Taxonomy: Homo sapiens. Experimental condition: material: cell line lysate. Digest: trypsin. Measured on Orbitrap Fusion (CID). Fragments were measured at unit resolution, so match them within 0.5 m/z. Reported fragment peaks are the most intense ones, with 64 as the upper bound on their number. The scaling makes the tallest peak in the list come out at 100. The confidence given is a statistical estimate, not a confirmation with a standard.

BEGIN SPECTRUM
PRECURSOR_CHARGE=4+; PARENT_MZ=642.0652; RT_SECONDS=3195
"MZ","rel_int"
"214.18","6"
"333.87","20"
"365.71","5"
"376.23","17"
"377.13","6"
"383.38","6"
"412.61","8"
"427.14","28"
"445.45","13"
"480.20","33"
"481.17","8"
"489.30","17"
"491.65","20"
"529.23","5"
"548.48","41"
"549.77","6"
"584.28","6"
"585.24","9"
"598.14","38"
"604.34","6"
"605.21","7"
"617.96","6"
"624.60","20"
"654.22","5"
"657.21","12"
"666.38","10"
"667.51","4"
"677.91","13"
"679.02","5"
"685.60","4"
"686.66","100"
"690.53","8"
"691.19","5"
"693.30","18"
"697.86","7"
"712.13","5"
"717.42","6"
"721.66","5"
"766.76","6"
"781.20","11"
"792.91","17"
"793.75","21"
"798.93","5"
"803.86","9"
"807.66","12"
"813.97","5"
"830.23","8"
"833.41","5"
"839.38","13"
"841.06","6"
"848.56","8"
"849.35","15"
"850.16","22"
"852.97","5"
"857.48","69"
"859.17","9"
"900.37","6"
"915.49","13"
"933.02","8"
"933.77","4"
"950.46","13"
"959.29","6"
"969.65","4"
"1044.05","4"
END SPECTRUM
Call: (+229.16)-IHWWENVYGFDMSC(+57.02)IK(+229.16) with a sodium ion in place of a proton (+21.982 Da) (unlocalised) 0.90
Fragment ions:
b_3^2+: 333.87
y_1: 376.23
y_1 isotope: 377.13
b_4^2+: 427.14
b_2: 480.20
b_2 isotope: 481.17
y_2: 489.30
b_5^2+: 491.65
b_6^2+: 548.48
b_7^2+: 598.14
b_3: 666.38
b_3 isotope: 667.51
y_9^2+: 686.66
b_10^2+: 781.20
y_11^2+: 792.91
y_12-18^2+: 848.56
b_11^2+: 850.16
y_12^2+: 857.48
b_12^2+: 915.49